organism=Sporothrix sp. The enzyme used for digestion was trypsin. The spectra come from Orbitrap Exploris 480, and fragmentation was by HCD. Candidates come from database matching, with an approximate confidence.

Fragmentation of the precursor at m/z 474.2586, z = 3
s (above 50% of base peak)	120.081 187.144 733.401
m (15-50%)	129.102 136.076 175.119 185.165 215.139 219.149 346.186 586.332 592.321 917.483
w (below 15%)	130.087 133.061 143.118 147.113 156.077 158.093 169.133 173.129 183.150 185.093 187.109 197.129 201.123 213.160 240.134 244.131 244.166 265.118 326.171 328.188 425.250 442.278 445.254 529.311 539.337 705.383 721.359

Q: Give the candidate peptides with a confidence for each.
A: FVEKPVEFVGNR [firm, 99%]

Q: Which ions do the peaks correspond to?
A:
120.081  F immonium
175.119  y1
917.483  y8
219.149  a2
346.186  y3
592.321  y5
445.254  y4
721.359  y6
158.093  y1-17
326.171  PVE internal
244.131  b4-17^2